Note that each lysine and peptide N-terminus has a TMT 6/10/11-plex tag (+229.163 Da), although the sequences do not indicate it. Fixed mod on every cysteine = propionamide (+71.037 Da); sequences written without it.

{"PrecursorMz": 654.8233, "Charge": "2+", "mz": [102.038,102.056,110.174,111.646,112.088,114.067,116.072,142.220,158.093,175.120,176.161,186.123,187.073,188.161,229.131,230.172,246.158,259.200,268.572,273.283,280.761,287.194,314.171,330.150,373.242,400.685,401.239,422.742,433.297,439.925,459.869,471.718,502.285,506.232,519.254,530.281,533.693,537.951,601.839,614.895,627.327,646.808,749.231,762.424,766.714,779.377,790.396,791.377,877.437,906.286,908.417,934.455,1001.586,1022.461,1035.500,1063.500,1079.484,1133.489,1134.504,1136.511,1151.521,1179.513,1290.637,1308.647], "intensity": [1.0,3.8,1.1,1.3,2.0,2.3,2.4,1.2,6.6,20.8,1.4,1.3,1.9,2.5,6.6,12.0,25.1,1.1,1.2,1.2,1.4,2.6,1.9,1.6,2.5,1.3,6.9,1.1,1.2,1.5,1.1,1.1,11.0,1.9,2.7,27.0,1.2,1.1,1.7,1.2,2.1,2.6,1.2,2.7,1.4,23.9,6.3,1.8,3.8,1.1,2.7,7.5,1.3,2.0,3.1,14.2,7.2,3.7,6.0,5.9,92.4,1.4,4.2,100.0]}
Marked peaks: 175.120 (y1), 246.158 (y2), 519.254 (y5), 779.377 (y7), 908.417 (y8), 1022.461 (y9), 287.194 (b1), 401.239 (b2), 530.281 (b3), 627.327 (b4), 790.396 (b5), 877.437 (b6), 934.455 (b7), 1063.500 (b8), 158.093 (y1-NH3), 229.131 (y2-NH3), 259.200 (a1), 373.242 (a2), 502.285 (a3), 1035.500 (a8), 1308.647 (parent), 102.056 (imm(E)), 112.088 (imm(R-NH3)), 230.172 (tag ion)
Peptide call: GNEPYSGEAR (0.99)
Modifications: only the fixed ones
Formula: C52[13C]4H86N15[15N]O20
Monoisotopic mass: 1307.6309 Da
Mass error: +0.9 ppm
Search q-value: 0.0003
Protein match: Rho GTPase-activating protein 23 (Arhgap23, Q69ZH9)
Taxon: Mus musculus
Order taken from the database: none

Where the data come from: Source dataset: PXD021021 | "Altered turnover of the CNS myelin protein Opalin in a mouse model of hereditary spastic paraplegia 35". This sample is of Mus musculus origin. Experimental condition: material: brain myelin; mixed conditions: wild type and FA2H knockout at 6, 13 and 17 months. The proteins underwent trypsin digestion. Mass spectrometer: LTQ Orbitrap Velos. The software merged each recognised isotope cluster into one peak at charge 1.